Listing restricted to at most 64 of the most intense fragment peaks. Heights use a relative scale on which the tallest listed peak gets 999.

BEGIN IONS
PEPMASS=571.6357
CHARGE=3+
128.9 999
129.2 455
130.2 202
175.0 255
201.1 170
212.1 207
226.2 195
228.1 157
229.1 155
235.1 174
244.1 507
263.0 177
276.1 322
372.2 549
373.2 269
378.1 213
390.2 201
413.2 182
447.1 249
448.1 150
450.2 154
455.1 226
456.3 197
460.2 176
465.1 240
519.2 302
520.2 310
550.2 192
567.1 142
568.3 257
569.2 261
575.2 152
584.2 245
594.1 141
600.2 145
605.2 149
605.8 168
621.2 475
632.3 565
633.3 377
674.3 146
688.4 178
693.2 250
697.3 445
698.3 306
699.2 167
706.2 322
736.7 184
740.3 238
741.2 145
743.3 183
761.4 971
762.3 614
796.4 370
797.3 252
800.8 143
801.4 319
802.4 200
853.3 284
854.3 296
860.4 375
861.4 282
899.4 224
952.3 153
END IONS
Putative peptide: IKFDDSFVEIM[Oxidation]KPK (prob. 99%)
Mods: oxidation on M11
Molecular formula: C79H125N17O23S
Precursor error: -0.1 ppm
Species: Trichodesmium erythraeum
Neutral mass: 1711.885 Da
Order taken from the database: F3-D4, D5-S6, P13-K14
Labelled peaks:
244.1 → y2+
372.2 → y3+
519.2 → y4+
632.3 → y5+
761.4 → y6+
860.4 → y7+
605.8 → y10++
736.7 → y12++
800.8 → y13++
706.2 → b6+
853.3 → b7+
952.3 → b8+
743.3 → y6-H2O+
762.3 → y6+ isotope

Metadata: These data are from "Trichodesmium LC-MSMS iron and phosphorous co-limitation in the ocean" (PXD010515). Sampled organism(s): Trichodesmium erythraeum IMS101. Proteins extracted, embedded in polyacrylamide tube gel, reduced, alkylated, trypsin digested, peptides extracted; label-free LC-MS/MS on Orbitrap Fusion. Experimental condition: strain: IMS101. The protein sample was treated with trypsin for digestion. MS used: Orbitrap Fusion. Fragment masses are of low resolution, good to about 0.5 m/z.